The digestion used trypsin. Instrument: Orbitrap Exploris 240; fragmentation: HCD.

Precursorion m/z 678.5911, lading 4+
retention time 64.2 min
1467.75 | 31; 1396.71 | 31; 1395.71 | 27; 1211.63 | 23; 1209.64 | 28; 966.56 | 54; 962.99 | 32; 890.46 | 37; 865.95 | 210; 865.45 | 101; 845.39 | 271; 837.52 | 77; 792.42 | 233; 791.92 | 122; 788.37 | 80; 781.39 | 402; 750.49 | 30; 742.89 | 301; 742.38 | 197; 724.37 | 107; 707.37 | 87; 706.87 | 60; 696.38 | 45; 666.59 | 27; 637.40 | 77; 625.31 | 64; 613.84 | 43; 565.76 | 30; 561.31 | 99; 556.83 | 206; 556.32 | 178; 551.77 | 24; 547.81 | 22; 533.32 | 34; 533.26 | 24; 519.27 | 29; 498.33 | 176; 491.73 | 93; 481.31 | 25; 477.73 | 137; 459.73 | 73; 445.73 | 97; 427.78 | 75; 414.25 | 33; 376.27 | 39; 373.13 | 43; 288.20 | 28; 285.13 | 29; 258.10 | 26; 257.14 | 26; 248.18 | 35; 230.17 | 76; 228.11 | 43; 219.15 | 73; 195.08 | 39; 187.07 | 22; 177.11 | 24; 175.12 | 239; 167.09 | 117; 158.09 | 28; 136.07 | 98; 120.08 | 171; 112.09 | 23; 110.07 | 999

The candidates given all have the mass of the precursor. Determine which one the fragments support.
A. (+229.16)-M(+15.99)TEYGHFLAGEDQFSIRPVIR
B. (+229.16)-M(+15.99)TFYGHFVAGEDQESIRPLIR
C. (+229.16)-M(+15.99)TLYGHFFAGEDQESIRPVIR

B: (+229.16)-M(+15.99)TFYGHFVAGEDQESIRPLIR. Matching b and y ions: 2 for A, 14 for B and 2 for C.

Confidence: 99%
Assignments: 110.07 Imm-H, 112.09 Imm-R-NH3, 120.08 Imm-F, 136.07 Imm-Y, 158.09 y1-NH3+, 167.09 int GH-CO, 175.12 y1+, 187.07 int GE, 195.08 int GH, 230.17 tag ion, 257.14 int HF-CO, 258.10 int QE, 285.13 int HF, 288.20 y2+, 373.13 int EDQ, 414.25 b2-CH4SO+, 427.78 y7++, 481.31 y4-NH3+, 491.73 b6++, 498.33 y4+, 547.81 y9-NH3++, 556.32 y9++, 556.83 y9++ M+1, 561.31 b3-CH4SO+, 613.84 y10++, 625.31 b3+, 637.40 y5-NH3+, 706.87 y12++, 707.37 y12++ M+1, 724.37 b4-CH4SO+, 742.38 y13++, 742.89 y13++ M+1, 750.49 y6-NH3+, 781.39 b5-CH4SO+, 788.37 b4+, 791.92 y14++, 792.42 y14++ M+1, 837.52 y7-NH3+, 845.39 b5+, 865.45 y15++, 865.95 y15++ M+1, 966.56 y8-NH3+, 1209.64 y10-NH3+, 1395.71 y12-NH3+, 1396.71 y12-NH3+ M+1